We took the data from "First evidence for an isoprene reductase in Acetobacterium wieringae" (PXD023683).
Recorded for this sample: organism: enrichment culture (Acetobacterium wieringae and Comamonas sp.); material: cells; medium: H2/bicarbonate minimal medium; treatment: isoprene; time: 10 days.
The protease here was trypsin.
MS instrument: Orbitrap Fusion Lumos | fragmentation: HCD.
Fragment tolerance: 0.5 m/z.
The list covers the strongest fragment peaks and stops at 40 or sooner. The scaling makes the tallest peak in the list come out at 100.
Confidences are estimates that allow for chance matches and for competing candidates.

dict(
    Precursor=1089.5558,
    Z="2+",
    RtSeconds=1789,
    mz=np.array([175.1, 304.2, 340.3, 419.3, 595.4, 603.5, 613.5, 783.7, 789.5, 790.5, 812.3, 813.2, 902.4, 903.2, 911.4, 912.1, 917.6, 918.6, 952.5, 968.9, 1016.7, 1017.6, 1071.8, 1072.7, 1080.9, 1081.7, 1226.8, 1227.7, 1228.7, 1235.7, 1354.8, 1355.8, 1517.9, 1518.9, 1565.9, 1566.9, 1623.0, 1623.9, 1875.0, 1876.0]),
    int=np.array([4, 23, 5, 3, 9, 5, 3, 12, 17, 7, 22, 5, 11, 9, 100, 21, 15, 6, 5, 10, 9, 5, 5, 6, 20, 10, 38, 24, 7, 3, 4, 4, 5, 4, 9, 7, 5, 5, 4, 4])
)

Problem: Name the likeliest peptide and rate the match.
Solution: ELDPTGPNQPIVKGEAIDER [0.99]

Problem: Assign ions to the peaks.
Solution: 175.1 is y1, 304.2 is y2, 340.3 is b3-H2O, 419.3 is y3, 595.4 is b6-H2O, 603.5 is y5, 613.5 is b6, 783.7 is y14++, 789.5 is y7, 790.5 is y7 13C, 812.3 is y15++, 911.4 is y17++, 917.6 is y8, 918.6 is y8 13C, 952.5 is b9, 968.9 is y18++, 1016.7 is y9, 1017.6 is y9 13C, 1080.9 is p-H2O++, 1226.8 is y11, 1227.7 is y11 13C, 1354.8 is y12, 1355.8 is y12 13C, 1565.9 is y14, 1566.9 is y14 13C, 1623.0 is y15, 1623.9 is y15 13C, 1875.0 is b18, 1876.0 is b18 13C

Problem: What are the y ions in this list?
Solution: y1, y2, y3, y5, y7, y8, y9, y11, y12, y14, y15, y17 and y18.

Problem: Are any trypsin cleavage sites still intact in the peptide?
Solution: The sequence shows 1: after K13.

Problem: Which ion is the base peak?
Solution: The peak at m/z 911.4 comes from y17++, that is, the last 17 residues (PTGPNQPIVKGEAIDER), charge 2+.